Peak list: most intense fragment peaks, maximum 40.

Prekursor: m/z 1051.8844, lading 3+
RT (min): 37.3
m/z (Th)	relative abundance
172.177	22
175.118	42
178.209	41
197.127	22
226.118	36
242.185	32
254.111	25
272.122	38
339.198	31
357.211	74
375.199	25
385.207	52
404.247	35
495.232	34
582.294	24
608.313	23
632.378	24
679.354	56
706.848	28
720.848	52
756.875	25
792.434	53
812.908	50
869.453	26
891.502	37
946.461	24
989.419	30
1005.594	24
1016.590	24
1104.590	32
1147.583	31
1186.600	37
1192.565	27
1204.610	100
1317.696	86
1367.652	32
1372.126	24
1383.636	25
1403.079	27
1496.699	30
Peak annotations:
404.247 y4
1147.583 y12
1204.610 y13
1317.696 y14
1104.590 y22^2+
242.185 b2
357.211 b3
946.461 b9
720.848 b13^2+
812.908 b15^2+
869.453 b16^2+
1186.600 y13-18
792.434 y17-17^2+
339.198 b3-18
385.207 b8-17^2+
254.111 int AEA-18
272.122 int AEA
495.232 int PPYH
608.313 int PPYHL
679.354 int PPYHLA
Sequences that fit:
* IKDLGTSAC(+57.02)PPYHLALVIGGTSAEANLSAVK (0.90)
Formula: C139H229N37O44S
Intensity explained: 61%
Cleavages seen: 10 of 30
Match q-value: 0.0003
Protein: Fumarate hydratase class I (Fjoh_0881, A5FLK6)
Residues: 214-244
Organism: Flavobacterium johnsoniae
Observed mass: 3152.631 Da

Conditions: Derived from Flavobacterium johnsoniae UW101. Sample details: strain: UW101; material: soluble fraction; extract: SDS-PAGE gel bands, trypsin digest. Proteolytic enzyme: trypsin. Mass spectrometer used: Orbitrap Fusion Lumos.